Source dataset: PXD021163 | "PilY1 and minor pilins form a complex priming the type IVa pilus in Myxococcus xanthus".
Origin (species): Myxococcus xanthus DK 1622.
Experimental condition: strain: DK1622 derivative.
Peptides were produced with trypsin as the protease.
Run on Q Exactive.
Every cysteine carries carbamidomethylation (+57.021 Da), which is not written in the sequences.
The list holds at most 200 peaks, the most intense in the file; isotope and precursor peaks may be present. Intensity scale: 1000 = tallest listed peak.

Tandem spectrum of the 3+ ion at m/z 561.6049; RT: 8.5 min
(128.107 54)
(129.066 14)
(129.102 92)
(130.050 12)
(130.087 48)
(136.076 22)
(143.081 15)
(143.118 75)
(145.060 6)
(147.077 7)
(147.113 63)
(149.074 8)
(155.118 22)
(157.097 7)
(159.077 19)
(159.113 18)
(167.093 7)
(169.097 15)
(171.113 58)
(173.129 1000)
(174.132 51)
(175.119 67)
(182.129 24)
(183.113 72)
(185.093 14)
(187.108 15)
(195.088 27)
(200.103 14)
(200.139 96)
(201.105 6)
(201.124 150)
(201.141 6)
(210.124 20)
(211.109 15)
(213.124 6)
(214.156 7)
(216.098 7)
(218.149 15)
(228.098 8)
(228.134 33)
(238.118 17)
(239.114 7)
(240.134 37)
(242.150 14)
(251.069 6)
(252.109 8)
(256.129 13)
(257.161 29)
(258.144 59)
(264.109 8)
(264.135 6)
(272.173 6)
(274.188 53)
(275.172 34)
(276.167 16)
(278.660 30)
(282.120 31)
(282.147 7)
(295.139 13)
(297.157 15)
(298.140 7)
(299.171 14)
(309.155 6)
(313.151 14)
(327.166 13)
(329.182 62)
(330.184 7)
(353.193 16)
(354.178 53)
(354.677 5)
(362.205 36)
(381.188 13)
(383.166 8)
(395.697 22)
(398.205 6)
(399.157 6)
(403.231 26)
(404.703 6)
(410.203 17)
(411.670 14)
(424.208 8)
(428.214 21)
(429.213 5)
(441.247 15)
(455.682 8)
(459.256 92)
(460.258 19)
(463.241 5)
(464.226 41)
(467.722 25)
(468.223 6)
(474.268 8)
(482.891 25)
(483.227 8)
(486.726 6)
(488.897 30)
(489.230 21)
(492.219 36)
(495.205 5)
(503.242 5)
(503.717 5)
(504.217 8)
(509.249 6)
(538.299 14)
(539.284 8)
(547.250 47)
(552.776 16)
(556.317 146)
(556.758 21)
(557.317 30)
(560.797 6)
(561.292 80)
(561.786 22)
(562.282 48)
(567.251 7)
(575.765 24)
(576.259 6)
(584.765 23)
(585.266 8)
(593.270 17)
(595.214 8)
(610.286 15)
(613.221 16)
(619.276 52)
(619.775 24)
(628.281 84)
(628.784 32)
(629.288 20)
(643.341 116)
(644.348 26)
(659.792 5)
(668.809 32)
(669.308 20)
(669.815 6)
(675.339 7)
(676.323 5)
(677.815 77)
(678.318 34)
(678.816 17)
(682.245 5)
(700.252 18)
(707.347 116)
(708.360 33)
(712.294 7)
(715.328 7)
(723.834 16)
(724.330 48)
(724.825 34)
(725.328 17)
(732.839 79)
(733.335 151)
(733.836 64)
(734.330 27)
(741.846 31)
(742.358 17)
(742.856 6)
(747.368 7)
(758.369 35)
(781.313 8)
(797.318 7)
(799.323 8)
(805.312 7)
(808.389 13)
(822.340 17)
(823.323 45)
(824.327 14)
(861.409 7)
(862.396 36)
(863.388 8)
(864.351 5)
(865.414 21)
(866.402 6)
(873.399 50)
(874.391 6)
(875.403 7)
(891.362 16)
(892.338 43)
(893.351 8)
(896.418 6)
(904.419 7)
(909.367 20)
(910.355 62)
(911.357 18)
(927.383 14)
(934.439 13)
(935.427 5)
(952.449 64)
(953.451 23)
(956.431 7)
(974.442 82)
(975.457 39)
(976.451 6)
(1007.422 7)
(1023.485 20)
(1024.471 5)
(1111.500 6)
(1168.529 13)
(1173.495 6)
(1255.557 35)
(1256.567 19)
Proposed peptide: SIQVSGHTDDSPPSQK
ID confidence: 99%
Other candidates: none
Modified residues: none | Elemental formula: C69H111N21O28 | Precursor error: +1.3 ppm | Backbone bonds with an ion: 14 of 15 | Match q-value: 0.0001 | Protein's organism: Myxococcus xanthus | Order taken from the database: S1-I2
Ion assignments: a2 (173.129), y14-NH3^2+ (733.335), b2 (201.124), y5 (556.317), y6 (643.341), int(QV-CO) (200.139), y4 (459.256), y1-H2O (129.102), y12^2+ (628.281), y9 (974.442), y14-H2O^2+ (732.839), y13^2+ (677.815), b2-H2O (183.113), y14-NH3^2+ M+1 (733.836), y1 (147.113), b3 (329.182), y2-NH3 (258.144), y12-H2O^2+ (619.276), a2 M+1 (174.132), y8 (873.399), y1-NH3 (130.087), y10-H2O^2+ (547.250), y3 (362.205), y7 (758.369), y12 (1255.557), y2 (275.172), y13^2+ M+1 (678.318), int(QV) (228.134), y12^2+ M+1 (628.784), y13-H2O^2+ (668.809), int(SGH) (282.120), y14^2+ (741.846), y5 M+1 (557.317), y5^2+ (278.660), y2-H2O (257.161), int(GH) (195.088), y6 M+1 (644.348), y12-H2O^2+ M+1 (619.775), y11-H2O^2+ (575.765), y11^2+ (584.765), y12^2+ M+2 (629.288), y13-H2O^2+ M+1 (669.308), y4 M+1 (460.258), y12 M+1 (1256.567), int(VS-CO) (159.113), int(PPSQ) (410.203), y13^2+ M+2 (678.816), int(VS) (187.108), int(VS-H2O) (169.097), y4-H2O (441.247), y5-H2O (538.299), int(SP) (185.093), int(PSQ) (313.151), int(IQ) (242.150), y11 (1168.529), int(VSGH) (381.188), int(PSQ-H2O) (295.139), int(SGHT) (383.166), int(SGH-H2O) (264.109), y5-NH3 (539.284), y11^2+ M+1 (585.266), y9-H2O (956.431), b3 M+1 (330.184), int(SPP) (282.147), int(GH-CO) (167.093), int(IQ-CO) (214.156), int(HT) (239.114), int(SP-CO) (157.097), int(SQ) (216.098), int(SPP-H2O) (264.135), int(SG) (145.060), y10 (1111.500), int(QV-CO) M+1 (201.141), y13-H2O^2+ M+2 (669.815), y11-NH3^2+ (576.259)